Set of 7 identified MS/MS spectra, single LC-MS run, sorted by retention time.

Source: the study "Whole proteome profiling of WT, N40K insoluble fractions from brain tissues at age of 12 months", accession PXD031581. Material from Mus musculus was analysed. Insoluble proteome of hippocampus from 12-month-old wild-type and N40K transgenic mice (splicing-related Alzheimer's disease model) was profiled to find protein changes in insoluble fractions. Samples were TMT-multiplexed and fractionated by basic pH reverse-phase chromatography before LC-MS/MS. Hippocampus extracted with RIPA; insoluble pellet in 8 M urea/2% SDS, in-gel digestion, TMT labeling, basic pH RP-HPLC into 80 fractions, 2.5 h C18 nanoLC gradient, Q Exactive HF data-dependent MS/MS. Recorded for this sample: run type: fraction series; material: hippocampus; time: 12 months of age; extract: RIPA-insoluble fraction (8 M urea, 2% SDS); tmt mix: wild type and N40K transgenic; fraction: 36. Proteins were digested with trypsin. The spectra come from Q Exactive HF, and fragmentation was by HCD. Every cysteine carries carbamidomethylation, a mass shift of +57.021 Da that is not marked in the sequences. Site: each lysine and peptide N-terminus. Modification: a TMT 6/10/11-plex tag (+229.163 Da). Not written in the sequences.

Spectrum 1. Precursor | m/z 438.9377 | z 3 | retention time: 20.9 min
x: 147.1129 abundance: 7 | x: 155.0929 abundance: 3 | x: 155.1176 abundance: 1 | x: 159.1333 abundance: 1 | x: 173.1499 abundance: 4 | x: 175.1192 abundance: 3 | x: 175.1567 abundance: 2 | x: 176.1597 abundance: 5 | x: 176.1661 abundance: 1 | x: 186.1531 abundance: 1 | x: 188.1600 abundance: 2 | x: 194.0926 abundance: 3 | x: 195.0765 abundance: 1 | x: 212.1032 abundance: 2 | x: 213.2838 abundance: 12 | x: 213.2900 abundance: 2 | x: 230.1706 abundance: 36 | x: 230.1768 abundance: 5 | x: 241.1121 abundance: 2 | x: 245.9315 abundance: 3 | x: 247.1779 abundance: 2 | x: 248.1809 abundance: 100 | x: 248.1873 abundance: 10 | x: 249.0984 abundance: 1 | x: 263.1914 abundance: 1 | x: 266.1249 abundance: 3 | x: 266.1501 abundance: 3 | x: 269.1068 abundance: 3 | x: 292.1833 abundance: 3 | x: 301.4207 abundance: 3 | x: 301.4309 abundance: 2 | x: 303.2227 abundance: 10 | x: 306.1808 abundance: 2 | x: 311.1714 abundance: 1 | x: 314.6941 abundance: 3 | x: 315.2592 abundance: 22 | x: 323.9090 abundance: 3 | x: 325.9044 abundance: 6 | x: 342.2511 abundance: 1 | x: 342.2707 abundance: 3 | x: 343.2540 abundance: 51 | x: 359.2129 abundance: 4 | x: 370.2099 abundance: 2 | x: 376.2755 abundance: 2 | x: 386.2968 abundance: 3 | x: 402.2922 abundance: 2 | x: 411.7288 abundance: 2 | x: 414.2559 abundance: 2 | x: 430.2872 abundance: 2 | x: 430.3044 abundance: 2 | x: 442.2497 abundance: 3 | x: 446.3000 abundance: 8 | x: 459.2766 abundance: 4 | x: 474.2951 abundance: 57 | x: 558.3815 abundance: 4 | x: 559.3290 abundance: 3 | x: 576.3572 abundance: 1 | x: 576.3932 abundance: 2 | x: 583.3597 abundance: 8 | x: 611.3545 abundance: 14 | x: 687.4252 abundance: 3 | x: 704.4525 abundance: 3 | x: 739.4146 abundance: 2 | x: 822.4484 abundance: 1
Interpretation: IMHQTVK
P(correct): 98%
Formula: C53[13C]8H105N13[15N]2O14S
Matched peaks:
b2: 474.2951
b1: 343.2540
cleaved tag: 230.1706
a1: 315.2592
b3: 611.3545
a2: 446.3000
a3: 583.3597
y3-H2O: 558.3815
y4-NH3: 687.4252
y4: 704.4525
b4++: 370.2099
y3: 576.3932
b3++: 306.1808
b5-H2O++: 411.7288
y1: 376.2755
b4: 739.4146
b5-H2O: 822.4484

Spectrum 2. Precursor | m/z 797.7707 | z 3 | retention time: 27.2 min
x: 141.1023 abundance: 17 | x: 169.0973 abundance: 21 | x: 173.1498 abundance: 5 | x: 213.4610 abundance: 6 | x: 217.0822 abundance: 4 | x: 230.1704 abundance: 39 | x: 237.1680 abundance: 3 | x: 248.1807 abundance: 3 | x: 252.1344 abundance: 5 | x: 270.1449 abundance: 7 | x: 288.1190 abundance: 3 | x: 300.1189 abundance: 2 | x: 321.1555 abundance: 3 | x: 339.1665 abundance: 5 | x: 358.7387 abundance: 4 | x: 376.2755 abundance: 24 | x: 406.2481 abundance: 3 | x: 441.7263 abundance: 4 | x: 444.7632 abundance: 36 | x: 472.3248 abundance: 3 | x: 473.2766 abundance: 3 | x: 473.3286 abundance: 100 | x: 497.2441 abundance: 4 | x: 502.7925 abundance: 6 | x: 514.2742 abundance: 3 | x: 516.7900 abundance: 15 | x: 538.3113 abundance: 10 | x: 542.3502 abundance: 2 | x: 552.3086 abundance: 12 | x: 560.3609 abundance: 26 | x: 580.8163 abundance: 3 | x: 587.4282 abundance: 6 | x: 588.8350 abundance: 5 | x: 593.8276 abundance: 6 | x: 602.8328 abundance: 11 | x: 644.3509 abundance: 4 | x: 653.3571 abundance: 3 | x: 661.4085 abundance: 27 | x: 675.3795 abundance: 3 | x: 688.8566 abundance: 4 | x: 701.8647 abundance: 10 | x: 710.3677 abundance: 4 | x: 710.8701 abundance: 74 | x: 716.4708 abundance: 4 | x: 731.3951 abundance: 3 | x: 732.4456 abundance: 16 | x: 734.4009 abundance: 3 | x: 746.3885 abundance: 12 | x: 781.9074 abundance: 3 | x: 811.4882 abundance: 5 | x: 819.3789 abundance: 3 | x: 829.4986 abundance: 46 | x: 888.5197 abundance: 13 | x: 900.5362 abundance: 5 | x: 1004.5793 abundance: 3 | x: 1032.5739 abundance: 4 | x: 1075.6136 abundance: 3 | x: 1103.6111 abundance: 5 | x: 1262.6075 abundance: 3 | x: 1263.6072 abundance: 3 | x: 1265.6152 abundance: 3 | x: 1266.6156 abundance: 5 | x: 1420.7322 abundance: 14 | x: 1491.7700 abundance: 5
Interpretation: KEGDGSATTDAAPATSPK
P(correct): 99%
Formula: C93[13C]12H174N23[15N]3O36
Matched peaks:
y2: 473.3286
b10++: 710.8701
y6: 829.4986
cleaved tag: 230.1704
b4++: 444.7632
y4: 661.4085
y3: 560.3609
y1: 376.2755
int AP: 169.0973
int AP-CO: 141.1023
y5: 732.4456
b6++: 516.7900
b10: 1420.7322
b4: 888.5197
b11++: 746.3885
b7++: 552.3086
b8++: 602.8328
b10-H2O++: 701.8647
int PAT: 270.1449
b1: 587.4282
b8-H2O++: 593.8276
y7: 900.5362
b11: 1491.7700
int PAT-H2O: 252.1344
b7: 1103.6111
y6-H2O: 811.4882
b9-H2O++: 644.3509
b6: 1032.5739
b2: 716.4708
int TD: 217.0822
b2++: 358.7387
b9++: 653.3571
int TDA: 288.1190
a6: 1004.5793
y2++: 237.1680
a7: 1075.6136
b5++: 473.2766
b12++: 781.9074
y6-H2O++: 406.2481
y3-H2O: 542.3502

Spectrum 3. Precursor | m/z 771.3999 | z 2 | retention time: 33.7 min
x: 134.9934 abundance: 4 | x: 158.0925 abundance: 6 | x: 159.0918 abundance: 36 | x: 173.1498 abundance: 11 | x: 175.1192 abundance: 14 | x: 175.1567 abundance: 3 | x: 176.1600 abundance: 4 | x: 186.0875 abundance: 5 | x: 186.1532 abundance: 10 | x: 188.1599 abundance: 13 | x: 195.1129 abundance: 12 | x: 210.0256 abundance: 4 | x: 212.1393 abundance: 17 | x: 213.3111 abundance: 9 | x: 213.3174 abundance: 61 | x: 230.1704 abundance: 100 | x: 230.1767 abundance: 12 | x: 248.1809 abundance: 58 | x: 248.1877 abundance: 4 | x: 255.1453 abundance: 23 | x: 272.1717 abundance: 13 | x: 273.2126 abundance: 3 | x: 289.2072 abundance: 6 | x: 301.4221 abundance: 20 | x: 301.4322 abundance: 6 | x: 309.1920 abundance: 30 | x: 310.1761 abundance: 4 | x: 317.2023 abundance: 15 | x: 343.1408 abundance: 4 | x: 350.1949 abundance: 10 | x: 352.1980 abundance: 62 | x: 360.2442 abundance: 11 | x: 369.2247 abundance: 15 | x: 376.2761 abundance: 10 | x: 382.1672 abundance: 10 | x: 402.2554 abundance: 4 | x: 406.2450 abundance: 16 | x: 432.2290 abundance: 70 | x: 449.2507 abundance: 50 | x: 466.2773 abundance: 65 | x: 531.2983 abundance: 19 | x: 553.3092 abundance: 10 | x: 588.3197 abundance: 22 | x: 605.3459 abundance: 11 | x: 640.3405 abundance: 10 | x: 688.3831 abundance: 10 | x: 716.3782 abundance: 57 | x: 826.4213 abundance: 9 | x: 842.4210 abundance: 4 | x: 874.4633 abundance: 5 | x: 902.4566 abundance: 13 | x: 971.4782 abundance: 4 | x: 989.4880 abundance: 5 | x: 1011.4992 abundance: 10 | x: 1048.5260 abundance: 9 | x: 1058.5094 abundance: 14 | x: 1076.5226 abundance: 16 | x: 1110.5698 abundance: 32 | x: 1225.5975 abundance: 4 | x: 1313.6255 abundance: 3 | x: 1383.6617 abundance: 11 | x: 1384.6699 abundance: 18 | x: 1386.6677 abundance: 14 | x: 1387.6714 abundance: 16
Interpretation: SDVGQWSSPPPR
P(correct): 99%
Formula: C65[13C]4H105N18[15N]O21
Matched peaks:
cleaved tag: 230.1704
b2: 432.2290
y4: 466.2773
y3-NH3: 352.1980
b5: 716.3782
y4-NH3: 449.2507
imm W: 159.0918
y10: 1110.5698
y2-NH3: 255.1453
b4: 588.3197
b3: 531.2983
b8: 1076.5226
b1: 317.2023
y3: 369.2247
y1: 175.1192
b8-H2O: 1058.5094
b6: 902.4566
y2: 272.1717
int PP: 195.1129
y6: 640.3405
y9: 1011.4992
a5: 688.3831
y5: 553.3092
y7: 826.4213
a8: 1048.5260
a1: 289.2072
y1-NH3: 158.0925
b7: 989.4880
a6: 874.4633
int GQ: 186.0875
b7-H2O: 971.4782
y11: 1225.5975

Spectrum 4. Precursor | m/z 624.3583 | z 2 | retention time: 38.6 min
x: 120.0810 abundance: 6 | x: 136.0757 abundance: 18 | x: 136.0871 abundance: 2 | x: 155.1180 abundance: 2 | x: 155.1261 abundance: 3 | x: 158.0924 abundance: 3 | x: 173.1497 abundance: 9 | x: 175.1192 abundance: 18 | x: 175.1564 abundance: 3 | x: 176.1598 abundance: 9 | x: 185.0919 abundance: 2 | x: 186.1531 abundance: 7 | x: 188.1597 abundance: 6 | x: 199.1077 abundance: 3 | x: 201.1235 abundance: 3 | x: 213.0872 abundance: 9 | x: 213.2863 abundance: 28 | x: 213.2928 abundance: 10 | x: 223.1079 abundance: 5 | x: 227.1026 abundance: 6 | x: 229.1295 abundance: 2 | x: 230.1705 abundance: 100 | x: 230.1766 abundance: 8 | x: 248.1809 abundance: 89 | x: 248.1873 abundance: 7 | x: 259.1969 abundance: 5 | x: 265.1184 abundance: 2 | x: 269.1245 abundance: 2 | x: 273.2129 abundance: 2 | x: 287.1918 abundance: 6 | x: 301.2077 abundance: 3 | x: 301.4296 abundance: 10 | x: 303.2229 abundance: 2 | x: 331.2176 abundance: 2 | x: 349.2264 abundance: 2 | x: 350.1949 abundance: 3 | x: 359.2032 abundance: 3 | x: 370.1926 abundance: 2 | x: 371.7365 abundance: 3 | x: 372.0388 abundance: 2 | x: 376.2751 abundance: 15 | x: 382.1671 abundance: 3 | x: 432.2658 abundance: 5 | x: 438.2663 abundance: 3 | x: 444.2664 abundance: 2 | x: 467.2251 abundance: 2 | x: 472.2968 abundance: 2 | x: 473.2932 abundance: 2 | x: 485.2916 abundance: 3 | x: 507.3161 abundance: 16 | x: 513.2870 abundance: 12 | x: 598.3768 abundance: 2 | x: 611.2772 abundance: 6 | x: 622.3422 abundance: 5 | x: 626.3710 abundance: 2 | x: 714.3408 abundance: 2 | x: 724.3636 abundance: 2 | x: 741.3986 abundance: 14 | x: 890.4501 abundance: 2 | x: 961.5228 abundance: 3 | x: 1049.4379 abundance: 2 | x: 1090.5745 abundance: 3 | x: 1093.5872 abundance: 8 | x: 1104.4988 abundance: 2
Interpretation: GPEIDMK
P(correct): 95%
Formula: C49[13C]8H96N10[15N]2O16S
Matched peaks:
cleaved tag: 230.1705
y2: 507.3161
y1: 376.2751
b5: 741.3986
b3: 513.2870
b1: 287.1918
y3: 622.3422
a1: 259.1969
a3: 485.2916
y6: 961.5228
a4: 598.3768
b4: 626.3710

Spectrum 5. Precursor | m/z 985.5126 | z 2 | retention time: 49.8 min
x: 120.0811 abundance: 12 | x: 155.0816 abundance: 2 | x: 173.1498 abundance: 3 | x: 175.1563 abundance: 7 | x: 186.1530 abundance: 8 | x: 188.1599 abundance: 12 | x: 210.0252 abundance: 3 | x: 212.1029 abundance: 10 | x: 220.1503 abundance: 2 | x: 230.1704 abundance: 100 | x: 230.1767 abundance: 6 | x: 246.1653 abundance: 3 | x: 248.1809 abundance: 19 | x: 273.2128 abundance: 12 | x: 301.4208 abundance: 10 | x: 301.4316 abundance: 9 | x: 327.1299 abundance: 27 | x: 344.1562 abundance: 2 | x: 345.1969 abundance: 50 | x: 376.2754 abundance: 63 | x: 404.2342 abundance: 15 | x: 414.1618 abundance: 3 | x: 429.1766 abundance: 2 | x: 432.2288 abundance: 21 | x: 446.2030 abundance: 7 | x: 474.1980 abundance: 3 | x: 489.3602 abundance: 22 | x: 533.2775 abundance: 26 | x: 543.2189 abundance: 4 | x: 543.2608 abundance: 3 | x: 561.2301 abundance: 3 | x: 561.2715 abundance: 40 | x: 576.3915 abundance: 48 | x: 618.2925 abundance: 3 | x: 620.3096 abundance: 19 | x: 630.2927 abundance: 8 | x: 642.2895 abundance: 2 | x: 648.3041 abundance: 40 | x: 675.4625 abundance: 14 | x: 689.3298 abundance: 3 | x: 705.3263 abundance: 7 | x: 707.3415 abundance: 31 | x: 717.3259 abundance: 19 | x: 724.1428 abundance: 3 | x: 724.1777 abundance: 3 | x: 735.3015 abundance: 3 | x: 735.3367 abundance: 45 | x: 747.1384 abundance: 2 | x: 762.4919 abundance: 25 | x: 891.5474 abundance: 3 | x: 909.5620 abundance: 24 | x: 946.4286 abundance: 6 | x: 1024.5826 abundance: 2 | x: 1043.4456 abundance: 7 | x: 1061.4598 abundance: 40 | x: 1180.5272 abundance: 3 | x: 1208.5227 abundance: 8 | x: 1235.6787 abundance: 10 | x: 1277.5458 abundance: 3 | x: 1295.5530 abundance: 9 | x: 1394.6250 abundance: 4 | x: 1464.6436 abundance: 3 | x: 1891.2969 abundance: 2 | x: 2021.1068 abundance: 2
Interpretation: DSESSPNDFSVSLK
P(correct): 99%
Formula: C79[13C]8H138N18[15N]2O31
Matched peaks:
cleaved tag: 230.1704
y1: 376.2754
b1: 345.1969
y3: 576.3915
b5: 735.3367
b8: 1061.4598
b3: 561.2715
b4: 648.3041
a5: 707.3415
int PND: 327.1299
a3: 533.2775
y5: 762.4919
y6: 909.5620
y2: 489.3602
b2: 432.2288
a4: 620.3096
b5-H2O: 717.3259
a2: 404.2342
y4: 675.4625
imm F: 120.0811
int PN: 212.1029
y9: 1235.6787
b10: 1295.5530
b9: 1208.5227
b4-H2O: 630.2927
b8-H2O: 1043.4456
b7: 946.4286
b11: 1394.6250
b10-H2O: 1277.5458
y6-H2O: 891.5474
int PNDFS: 561.2301
b3-H2O: 543.2608
int SPND: 414.1618
int PNDF: 474.1980
b12-NH3: 1464.6436
a9: 1180.5272
y7: 1024.5826

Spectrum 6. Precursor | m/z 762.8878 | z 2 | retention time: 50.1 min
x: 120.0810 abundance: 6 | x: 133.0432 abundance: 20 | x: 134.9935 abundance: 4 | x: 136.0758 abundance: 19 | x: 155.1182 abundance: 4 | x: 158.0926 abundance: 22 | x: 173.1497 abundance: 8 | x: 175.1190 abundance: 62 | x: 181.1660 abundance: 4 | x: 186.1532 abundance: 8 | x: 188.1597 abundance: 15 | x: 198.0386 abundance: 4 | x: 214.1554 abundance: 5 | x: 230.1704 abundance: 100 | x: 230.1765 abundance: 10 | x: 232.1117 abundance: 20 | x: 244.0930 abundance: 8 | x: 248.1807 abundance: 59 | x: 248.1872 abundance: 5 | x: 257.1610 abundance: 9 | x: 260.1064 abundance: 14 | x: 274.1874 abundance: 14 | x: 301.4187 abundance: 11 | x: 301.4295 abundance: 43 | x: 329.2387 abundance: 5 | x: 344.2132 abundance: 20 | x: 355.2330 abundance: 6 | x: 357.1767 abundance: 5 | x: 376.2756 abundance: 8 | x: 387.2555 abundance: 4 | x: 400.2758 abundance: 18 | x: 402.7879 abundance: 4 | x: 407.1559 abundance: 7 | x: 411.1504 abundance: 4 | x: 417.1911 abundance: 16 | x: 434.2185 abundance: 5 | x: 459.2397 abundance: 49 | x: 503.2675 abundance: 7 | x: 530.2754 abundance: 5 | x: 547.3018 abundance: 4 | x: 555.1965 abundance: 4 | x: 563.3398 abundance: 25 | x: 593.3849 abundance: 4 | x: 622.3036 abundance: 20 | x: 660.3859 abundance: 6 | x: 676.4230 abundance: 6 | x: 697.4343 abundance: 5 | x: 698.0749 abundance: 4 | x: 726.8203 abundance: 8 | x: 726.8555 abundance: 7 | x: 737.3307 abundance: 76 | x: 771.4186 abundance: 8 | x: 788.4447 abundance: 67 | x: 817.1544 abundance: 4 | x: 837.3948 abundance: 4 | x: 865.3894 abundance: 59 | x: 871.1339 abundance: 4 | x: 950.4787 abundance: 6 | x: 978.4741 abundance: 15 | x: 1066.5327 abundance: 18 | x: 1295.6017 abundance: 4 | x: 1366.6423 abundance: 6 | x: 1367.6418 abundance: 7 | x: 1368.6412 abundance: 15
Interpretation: NDYDQLLCVR
P(correct): 99%
Formula: C62[13C]4H106N17[15N]O21S
Matched peaks:
cleaved tag: 230.1704
b4: 737.3307
y6: 788.4447
y1: 175.1190
b5: 865.3894
b2: 459.2397
y1-NH3: 158.0926
b3: 622.3036
imm C(cam): 133.0432
b1: 344.2132
int CV-CO: 232.1117
imm Y: 136.0758
y8: 1066.5327
y3-NH3: 417.1911
b6: 978.4741
y2: 274.1874
int CV: 260.1064
y2-NH3: 257.1610
int DQ: 244.0930
y6-NH3: 771.4186
int YDQ: 407.1559
a6: 950.4787
y5: 660.3859
int QLL: 355.2330
y4-NH3: 530.2754
int DQL: 357.1767
y3: 434.2185
y4: 547.3018
a5: 837.3948

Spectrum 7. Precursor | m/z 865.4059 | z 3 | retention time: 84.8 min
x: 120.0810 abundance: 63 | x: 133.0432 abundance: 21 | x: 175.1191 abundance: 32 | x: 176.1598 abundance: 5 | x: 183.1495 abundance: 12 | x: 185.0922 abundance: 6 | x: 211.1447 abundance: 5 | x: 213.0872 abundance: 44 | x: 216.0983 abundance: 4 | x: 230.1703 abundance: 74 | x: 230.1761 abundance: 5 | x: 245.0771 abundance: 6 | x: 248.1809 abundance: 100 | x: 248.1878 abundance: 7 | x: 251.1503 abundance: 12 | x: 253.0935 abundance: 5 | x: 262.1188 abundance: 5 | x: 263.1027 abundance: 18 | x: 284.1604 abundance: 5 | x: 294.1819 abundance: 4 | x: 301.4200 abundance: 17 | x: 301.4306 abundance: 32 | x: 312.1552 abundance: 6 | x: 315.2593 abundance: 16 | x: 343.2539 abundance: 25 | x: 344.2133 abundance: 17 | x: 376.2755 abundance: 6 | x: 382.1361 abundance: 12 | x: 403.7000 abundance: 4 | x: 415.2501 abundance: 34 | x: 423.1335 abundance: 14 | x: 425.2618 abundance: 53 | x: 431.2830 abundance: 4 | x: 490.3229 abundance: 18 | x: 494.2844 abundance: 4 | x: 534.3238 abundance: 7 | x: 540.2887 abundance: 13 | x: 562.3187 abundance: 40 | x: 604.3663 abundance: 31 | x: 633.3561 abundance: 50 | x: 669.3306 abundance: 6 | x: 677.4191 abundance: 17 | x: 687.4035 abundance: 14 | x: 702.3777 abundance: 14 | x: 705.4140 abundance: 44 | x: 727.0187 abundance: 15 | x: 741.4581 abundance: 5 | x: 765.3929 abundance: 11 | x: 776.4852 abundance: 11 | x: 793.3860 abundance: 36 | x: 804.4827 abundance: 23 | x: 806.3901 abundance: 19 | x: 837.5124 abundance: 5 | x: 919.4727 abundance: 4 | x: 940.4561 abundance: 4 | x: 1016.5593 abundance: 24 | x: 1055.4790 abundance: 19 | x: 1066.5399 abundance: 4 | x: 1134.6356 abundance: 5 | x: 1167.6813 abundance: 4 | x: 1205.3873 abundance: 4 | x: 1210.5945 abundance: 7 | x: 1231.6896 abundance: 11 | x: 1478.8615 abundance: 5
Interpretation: NAFACFDEEASGFIHEDHLR
P(correct): 99%
Formula: C111[13C]4H165N30[15N]O36S
Matched peaks:
cleaved tag: 230.1703
imm F: 120.0810
y3: 425.2618
b4: 633.3561
b3: 562.3187
b5: 793.3860
b2: 415.2501
y1: 175.1191
imm C(cam): 133.0432
y6: 806.3901
b7: 1055.4790
b1: 344.2133
int CFD: 423.1335
y4: 540.2887
int HED: 382.1361
a5: 765.3929
y10: 1210.5945
a3: 534.3238
y5: 669.3306
y6++: 403.7000
b6: 940.4561
y7: 919.4727
int ASG: 216.0983
y8: 1066.5399